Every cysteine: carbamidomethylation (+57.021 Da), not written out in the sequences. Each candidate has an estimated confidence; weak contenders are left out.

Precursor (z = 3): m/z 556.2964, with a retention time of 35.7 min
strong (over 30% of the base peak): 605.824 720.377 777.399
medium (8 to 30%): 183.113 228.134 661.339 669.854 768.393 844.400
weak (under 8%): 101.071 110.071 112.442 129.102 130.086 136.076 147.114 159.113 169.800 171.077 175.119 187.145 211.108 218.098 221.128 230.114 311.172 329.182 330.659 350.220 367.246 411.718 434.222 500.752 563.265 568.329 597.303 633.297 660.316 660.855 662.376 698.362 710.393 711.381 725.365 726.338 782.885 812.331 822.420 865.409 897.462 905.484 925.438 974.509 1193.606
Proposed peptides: {"LNTQPLRPSPEQMR": "confident"}
Mods: none | Molecular formula: C70H119N23O22S | Monoisotopic mass: 1665.8621 Da | Precursor error: +3.2 ppm | Backbone bonds with an ion: 10 of 13 | Source protein: Transcription elongation factor SPT6 (SPT6, S8ESH5) | Species: Toxoplasma gondii | Observed mass: 1665.867 Da | Residues whose order the peaks leave open: P5-L6, P8-S9, Q12-M13
Fragment annotation: 101.071 -> immonium Q, 175.119 -> y1, 211.108 -> b2-NH3, 228.134 -> b2, 230.114 -> internal TQ, 311.172 -> b3-H2O, 329.182 -> b3, 330.659 -> y5 2+, 367.246 -> internal PLR, 434.222 -> y3, 500.752 -> y8 2+, 563.265 -> y4, 597.303 -> y10-NH3 2+, 605.824 -> y10 2+, 660.316 -> y5, 660.855 -> y11-H2O 2+, 661.339 -> y11-NH3 2+, 669.854 -> y11 2+, 711.381 -> y12-H2O 2+, 720.377 -> y12 2+, 768.393 -> y13-H2O 2+, 777.399 -> y13 2+, 844.400 -> y7, 1193.606 -> y10-NH3

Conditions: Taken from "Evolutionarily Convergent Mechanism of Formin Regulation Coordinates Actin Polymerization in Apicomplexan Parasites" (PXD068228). Species sampled: Toxoplasma gondii ME49. Experimental condition: strain: ME49; extract: in-gel tryptic digest. The sample was digested using trypsin. Mass spectrometer used: Orbitrap Eclipse.